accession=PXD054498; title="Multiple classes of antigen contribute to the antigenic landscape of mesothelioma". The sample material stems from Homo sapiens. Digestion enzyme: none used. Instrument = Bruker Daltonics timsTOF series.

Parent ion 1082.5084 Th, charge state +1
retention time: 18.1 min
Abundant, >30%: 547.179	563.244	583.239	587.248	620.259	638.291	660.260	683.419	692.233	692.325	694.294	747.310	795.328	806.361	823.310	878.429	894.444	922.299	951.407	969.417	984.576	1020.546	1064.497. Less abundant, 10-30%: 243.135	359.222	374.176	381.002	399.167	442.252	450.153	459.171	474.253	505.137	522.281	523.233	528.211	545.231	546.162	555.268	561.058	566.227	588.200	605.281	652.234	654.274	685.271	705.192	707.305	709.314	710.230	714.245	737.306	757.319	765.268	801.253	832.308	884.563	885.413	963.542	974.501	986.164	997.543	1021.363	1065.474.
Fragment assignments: 692.325 y6+, 806.361 y7+, 969.417 y8+, 563.244 b5+, 694.294 b6+, 823.310 b7+, 951.407 b8+, 545.231 b5-H2O+, 795.328 a7+, 1064.497 precursor-H2O+, 1065.474 precursor-NH3+, 450.153 internal YNGD
What it could be:
#1 IYNGDMEKI: 0.99
PTMs: none
Chemical formula: C47H75N11O16S
Monoisotopic mass: 1081.5114 Da
Error: -9.5 ppm
Species: Homo sapiens
Neutral mass: 1081.501 Da